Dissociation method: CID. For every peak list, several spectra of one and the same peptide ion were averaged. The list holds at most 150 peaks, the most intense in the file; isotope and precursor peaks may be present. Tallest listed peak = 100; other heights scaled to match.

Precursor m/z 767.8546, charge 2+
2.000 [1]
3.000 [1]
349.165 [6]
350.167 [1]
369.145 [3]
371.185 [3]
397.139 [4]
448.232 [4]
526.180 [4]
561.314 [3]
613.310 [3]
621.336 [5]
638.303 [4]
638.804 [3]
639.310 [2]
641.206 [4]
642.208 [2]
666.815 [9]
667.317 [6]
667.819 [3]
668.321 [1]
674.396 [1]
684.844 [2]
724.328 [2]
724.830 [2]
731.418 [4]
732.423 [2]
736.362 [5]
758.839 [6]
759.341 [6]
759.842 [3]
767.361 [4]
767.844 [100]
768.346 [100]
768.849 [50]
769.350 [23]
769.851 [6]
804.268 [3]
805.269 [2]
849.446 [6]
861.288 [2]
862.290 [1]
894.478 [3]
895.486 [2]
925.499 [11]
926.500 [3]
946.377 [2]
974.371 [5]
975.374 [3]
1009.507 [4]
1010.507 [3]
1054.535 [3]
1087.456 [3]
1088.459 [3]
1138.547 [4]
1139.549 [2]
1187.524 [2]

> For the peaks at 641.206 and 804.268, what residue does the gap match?
They sit 163.062 apart, and that matches tyrosine (Y) (residue mass 163.063).

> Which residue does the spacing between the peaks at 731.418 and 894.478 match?
Measured gap 163.060 versus residue mass 163.063: a match to tyrosine (Y).

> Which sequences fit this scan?
SDGHEDYGLLVSDK
Confidence: 99%

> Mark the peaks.
ion	m/z
parent^2	767.844
parent^2 13C	768.346
parent^2 13C2	768.849
parent^2 13C3	769.350
y12^2	666.815
parent-H2O^2 13C	759.341
parent-H2O^2	758.839
y12^2 13C	667.317
y3	349.165
b9	974.371
b5	526.180
y4	448.232
y11^2	638.303
b6	641.206
y9	1009.507
y10	1138.547
b4	397.139
y7	731.418
b10	1087.456
y5	561.314
parent-H2O^2 13C2	759.842
b9 13C	975.374
a4	369.145
b7	804.268
y8	894.478
y11^2 13C	638.804
y9 13C	1010.507
b10 13C	1088.459
y12^2 13C2	667.819
b8	861.288
y10 13C	1139.549
y13^2	724.328
y11^2 13C2	639.310
y7 13C	732.423
y8 13C	895.486
a9	946.377
b6 13C	642.208
y13^2 13C	724.830
b7 13C	805.269
b8 13C	862.290
y3 13C	350.167
y6	674.396
y12^2 13C3	668.321

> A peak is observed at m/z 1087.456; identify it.
mz=1087.456; ion=b10; description=the first 10 residues (SDGHEDYGLL), charge 1+

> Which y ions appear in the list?
y3, y4, y5, y6, y7, y8, y9, y10, y11, y12 and y13.

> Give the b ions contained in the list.
b4, b5, b6, b7, b8, b9 and b10.